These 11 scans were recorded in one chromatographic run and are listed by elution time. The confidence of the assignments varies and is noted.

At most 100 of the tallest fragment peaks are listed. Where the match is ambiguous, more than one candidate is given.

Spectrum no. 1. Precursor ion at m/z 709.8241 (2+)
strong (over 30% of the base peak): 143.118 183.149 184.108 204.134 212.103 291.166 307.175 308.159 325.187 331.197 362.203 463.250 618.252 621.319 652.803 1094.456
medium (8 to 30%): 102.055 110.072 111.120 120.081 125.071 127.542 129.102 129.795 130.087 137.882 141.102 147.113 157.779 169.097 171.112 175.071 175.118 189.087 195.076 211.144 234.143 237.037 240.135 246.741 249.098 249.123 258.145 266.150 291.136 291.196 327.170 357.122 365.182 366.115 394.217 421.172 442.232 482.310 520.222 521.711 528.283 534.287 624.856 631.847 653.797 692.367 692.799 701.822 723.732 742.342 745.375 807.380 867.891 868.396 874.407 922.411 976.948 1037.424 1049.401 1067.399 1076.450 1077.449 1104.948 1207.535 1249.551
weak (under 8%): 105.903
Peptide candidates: unknown

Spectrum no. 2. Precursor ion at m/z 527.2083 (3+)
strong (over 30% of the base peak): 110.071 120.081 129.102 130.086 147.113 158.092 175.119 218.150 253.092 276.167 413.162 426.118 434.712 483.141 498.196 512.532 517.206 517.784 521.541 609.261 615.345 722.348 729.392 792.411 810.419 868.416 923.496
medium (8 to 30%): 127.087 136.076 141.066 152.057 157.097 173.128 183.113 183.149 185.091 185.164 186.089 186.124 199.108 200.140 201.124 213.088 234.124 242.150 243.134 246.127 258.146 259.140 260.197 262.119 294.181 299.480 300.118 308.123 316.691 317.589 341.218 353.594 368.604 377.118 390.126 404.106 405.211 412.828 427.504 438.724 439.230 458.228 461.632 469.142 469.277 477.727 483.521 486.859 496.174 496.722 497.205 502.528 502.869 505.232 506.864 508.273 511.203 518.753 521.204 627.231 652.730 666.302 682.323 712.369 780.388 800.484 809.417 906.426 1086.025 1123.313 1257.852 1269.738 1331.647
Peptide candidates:
* SPDC[Carbamidomethyl]THDNPLETR plus a calcium ion in place of two protons (+37.947 Da), site not determined (90%)
Peak identities:
- 175.119: y_1
- 276.167: y_2
- 405.211: y_3
- 615.345: y_5
- 729.392: y_6
- 427.504: y_10^3
- 498.196: y_12^3
- 185.091: b_2
- 300.118: b_3
- 426.118: b_7^2
- 483.141: b_8^2
- 652.730: b_11^2
- 158.092: y_1-17
- 259.140: y_2-17
- 712.369: y_6-17
- 157.097: a_2
- 521.204: p-18^3
- 110.071: imm H
- 521.541: p-18^3+i

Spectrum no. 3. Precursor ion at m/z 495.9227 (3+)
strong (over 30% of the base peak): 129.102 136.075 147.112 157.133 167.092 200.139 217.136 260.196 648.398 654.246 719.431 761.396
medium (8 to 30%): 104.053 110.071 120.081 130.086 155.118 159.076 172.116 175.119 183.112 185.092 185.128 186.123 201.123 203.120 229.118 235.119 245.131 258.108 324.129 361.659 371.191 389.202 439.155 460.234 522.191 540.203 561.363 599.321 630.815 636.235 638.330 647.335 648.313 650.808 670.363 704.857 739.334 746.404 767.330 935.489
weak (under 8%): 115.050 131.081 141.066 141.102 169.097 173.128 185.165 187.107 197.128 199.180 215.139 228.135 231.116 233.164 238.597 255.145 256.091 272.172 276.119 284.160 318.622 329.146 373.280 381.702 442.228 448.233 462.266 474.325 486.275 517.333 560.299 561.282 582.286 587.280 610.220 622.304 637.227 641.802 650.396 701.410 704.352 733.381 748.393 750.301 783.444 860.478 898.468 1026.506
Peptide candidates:
* [Carbamidomethyl]-HEDTNLASSTIIK (50%)
* H[Carbamidomethyl]EDTNLASSTIIK (20%)
Peak identities for the first candidate:
- 147.112: y_1
- 260.196: y_2
- 373.280: y_3
- 474.325: y_4
- 561.363: y_5
- 719.431: y_7
- 324.129: b_2
- 439.155: b_3
- 540.203: b_4
- 654.246: b_5
- 767.330: b_6
- 129.102: y_1-18
- 130.086: y_1-17
- 522.191: b_4-18
- 636.235: b_5-18
- 318.622: b_5-18^2
- 750.301: b_6-17
- 167.092: a_1
- 739.334: a_6
- 258.108: SST-18 internal
- 276.119: SST internal
- 389.202: SSTI internal
- 110.071: imm H

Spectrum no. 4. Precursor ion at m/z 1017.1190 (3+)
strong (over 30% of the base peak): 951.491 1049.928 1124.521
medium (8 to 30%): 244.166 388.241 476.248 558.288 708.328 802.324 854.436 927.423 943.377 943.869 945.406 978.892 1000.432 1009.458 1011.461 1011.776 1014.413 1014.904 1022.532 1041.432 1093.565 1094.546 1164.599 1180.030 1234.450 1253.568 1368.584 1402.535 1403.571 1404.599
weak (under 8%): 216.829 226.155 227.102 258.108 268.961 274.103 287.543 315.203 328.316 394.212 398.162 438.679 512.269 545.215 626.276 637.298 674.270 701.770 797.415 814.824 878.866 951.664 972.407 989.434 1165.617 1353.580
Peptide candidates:
* SEGAAEEQPEPAPAPEQEAAAPGPAAGGEAPK plus a potassium ion in place of a proton (+37.956 Da), site not determined (40%)
Peak identities:
- 244.166: y_2
- 315.203: y_3
- 558.288: y_6
- 797.415: y_9
- 854.436: y_10
- 951.491: y_11
- 476.248: y_11^2
- 1022.532: y_12
- 1093.565: y_13
- 1164.599: y_14
- 1124.521: y_24^2
- 274.103: b_3
- 545.215: b_6
- 674.270: b_7
- 802.324: b_8
- 1234.450: b_12
- 226.155: y_2-18
- 1180.030: y_25-17^2
- 398.162: b_5-18
- 227.102: PE internal
- 258.108: EQ internal
- 394.212: PGPAA internal
- 626.276: PEQEAA internal

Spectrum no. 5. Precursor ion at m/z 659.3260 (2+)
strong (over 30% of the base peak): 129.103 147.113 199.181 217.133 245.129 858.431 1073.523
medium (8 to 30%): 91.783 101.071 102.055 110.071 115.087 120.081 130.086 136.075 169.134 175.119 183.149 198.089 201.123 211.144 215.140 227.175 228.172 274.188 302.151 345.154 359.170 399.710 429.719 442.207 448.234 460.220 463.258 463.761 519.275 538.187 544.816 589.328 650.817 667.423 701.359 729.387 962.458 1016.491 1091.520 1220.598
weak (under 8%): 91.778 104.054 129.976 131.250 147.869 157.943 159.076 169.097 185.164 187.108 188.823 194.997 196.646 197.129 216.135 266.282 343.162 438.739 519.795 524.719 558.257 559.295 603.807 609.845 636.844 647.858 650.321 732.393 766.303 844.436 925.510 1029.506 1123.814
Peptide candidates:
* PFGGTPGDELATR (99%)
Monoisotopic mass: 1316.6361 Da; Mass error: +1.0 ppm; Residues whose order the peaks leave open: P6-D8, E9-T12
Peak identities:
- 175.119: y_1
- 589.328: y_5
- 858.431: y_8
- 429.719: y_8^2
- 1016.491: y_10
- 1073.523: y_11
- 1220.598: y_12
- 245.129: b_2
- 302.151: b_3
- 359.170: b_4
- 460.220: b_5
- 442.207: b_5-18
- 217.133: a_2
- 650.321: p-18^2
- 650.817: p-17^2
- 159.076: GT internal
- 102.055: imm E
- 120.081: imm F

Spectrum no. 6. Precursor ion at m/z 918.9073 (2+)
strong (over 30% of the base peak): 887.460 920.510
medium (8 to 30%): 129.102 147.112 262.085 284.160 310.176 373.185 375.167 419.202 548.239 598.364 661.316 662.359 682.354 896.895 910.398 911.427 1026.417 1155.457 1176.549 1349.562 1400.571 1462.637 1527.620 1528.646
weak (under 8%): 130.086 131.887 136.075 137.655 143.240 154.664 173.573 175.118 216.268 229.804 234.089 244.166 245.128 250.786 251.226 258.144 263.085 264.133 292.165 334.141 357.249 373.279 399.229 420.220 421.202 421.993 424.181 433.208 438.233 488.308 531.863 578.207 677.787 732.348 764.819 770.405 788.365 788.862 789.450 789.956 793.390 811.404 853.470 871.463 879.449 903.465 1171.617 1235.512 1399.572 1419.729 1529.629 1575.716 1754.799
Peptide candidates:
* TC[Carbamidomethyl]LLNETGDEPFQYK with a sodium ion in place of a proton (+21.982 Da); the site is not settled (90%)
Peak identities:
- 147.112: y_1
- 310.176: y_2
- 438.233: y_3
- 682.354: y_5
- 811.404: y_6
- 1235.512: y_10
- 1349.562: y_11
- 1462.637: y_12
- 1575.716: y_13
- 788.365: y_13^2
- 262.085: b_2
- 375.167: b_3
- 1026.417: b_9
- 1155.457: b_10
- 1399.572: b_12
- 1527.620: b_13
- 129.102: y_1-18
- 130.086: y_1-17
- 292.165: y_2-18
- 420.220: y_3-18
- 421.202: y_3-17
- 793.390: y_6-18
- 234.089: a_2
- 910.398: p-17^2
- 373.185: PFQ internal
- 136.075: imm Y
- 788.862: y_13^2+i

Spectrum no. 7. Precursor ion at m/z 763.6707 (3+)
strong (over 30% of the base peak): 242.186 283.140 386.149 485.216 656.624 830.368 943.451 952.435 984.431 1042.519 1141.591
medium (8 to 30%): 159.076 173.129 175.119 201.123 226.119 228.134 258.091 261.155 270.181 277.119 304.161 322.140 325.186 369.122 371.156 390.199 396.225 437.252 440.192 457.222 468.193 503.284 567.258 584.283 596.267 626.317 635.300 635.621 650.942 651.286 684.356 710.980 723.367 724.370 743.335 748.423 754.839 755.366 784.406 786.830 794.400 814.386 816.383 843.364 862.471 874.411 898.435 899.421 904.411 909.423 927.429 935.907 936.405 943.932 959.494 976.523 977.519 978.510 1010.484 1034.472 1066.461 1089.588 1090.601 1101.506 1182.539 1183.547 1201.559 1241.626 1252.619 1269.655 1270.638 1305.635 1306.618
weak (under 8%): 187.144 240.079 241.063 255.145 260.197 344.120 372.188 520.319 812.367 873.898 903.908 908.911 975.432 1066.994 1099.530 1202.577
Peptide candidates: unassigned

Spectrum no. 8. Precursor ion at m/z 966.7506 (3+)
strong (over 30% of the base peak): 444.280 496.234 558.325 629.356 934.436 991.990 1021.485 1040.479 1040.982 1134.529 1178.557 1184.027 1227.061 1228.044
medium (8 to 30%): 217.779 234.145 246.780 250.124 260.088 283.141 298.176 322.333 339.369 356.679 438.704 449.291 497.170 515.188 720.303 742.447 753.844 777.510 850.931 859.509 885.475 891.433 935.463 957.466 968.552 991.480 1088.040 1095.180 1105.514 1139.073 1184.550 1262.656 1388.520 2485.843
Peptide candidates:
* DGSWSGDNPDSPWHPES[Phospho]PQLANPLSK (55%)
* DGSWSGDNPDS[Phospho]PWHPESPQLANPLSK (25%)
Peak identities for the first candidate:
- 234.145: y_2
- 444.280: y_4
- 558.325: y_5
- 629.356: y_6
- 742.447: y_7
- 934.436: y_16^2
- 1040.479: y_18^2
- 260.088: b_3
- 991.480: y_18-98^2
- 1134.529: y_21-98^2
- 515.188: b_5-18
- 283.141: ANP internal
- 298.176: PLS internal
- 991.990: y_18-98^2+i
- 1040.982: y_18^2+i

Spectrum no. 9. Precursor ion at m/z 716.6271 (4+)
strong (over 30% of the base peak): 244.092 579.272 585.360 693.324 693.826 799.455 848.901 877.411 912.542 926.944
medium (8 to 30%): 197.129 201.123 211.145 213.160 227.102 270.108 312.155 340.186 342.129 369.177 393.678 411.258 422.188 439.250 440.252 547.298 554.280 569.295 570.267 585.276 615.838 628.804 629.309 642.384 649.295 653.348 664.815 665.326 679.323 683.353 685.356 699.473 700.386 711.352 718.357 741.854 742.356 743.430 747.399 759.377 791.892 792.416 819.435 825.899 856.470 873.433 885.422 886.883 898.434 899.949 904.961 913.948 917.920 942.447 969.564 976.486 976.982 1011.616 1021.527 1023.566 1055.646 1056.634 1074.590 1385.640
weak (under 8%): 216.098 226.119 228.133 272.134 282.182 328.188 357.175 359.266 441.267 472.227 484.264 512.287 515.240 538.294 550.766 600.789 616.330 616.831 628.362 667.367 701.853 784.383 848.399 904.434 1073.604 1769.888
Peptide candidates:
* RDYVDH[Carbamidomethyl]VSQVEPVDGVVLVDPELVK (70%)
Peak identities:
- 359.266: y_3
- 585.360: y_5
- 700.386: y_6
- 799.455: y_7
- 912.542: y_8
- 1011.616: y_9
- 272.134: b_2
- 649.295: b_5
- 422.188: b_6^2
- 942.447: b_7
- 515.240: b_8^2
- 579.272: b_9^2
- 628.804: b_10^2
- 1385.640: b_11
- 693.324: b_11^2
- 741.854: b_12^2
- 848.901: b_14^2
- 877.411: b_15^2
- 585.276: b_15^3
- 926.944: b_16^2
- 976.486: b_17^2
- 873.433: b_23^3
- 683.353: y_6-17
- 570.267: b_9-18^2
- 197.129: PV internal
- 213.160: VL internal
- 216.098: SQ internal
- 227.102: EP internal
- 228.133: QV internal
- 312.155: PVD internal
- 328.188: LVD internal
- 340.186: PEL internal
- 342.129: DPE internal
- 357.175: QVE internal
- 369.177: PVDG internal
- 629.309: b_10^2+i
- 693.826: b_11^2+i
- 742.356: b_12^2+i
- 976.982: b_17^2+i

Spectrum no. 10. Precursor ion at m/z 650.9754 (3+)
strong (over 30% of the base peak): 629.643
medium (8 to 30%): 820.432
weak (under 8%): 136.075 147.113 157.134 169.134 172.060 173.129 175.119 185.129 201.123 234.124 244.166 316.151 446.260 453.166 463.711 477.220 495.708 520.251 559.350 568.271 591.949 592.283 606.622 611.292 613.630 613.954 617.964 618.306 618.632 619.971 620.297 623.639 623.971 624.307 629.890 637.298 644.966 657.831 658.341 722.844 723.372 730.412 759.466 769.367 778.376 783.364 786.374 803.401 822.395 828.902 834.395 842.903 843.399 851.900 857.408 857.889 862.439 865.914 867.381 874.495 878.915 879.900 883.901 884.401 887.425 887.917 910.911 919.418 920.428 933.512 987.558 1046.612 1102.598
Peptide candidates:
* LAMQEFM[Oxidation]ILPVGASSFR with a calcium ion in place of two protons (+37.947 Da) (unlocalised) (55%)
* LAM[Oxidation]QEFMILPVGASSFR and a calcium ion in place of two protons (+37.947 Da), position not fixed by the fragments (35%)
Peak identities for the first candidate:
- 175.119: y_1
- 624.307: y_6
- 723.372: y_7
- 820.432: y_8
- 933.512: y_9
- 883.901: y_15^2
- 919.418: y_16^2
- 185.129: b_2
- 803.401: y_8-17
- 851.900: y_15-64^2
- 887.425: y_16-64^2
- 910.911: y_16-17^2
- 157.134: a_2
- 629.643: p-64^3
- 644.966: p-18^3
- 884.401: y_15^2+i

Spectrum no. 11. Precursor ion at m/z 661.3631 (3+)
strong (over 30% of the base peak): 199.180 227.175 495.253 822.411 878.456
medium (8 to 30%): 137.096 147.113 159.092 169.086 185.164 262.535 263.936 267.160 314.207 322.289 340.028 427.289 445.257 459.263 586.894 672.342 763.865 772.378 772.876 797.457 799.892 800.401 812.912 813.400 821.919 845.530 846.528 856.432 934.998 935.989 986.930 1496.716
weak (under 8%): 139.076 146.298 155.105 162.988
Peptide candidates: no reliable match

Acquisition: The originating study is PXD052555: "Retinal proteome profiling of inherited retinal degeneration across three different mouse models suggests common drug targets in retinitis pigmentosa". The specimen is from Mus musculus. Retinal proteomes of inherited retinal degeneration mouse models were compared with age- and sex-matched wild-type mice to find shared disease pathways and possible drug targets in retinitis pigmentosa. This set holds the rd10 cohort reared in darkness to postnatal day 28, then moved to cyclic light and sampled at postnatal day 38, with 6 rd10 and 6 wild-type retinas analysed by data-dependent acquisition. The sample: material: retina; genotype: wild type; health: healthy; time: postnatal day 38; setting: dark rearing to postnatal day 28, then cyclic light rearing for 9 days; sex: female. Peptides were produced with trypsin as the protease. Data were collected with HCD fragmentation on Q Exactive.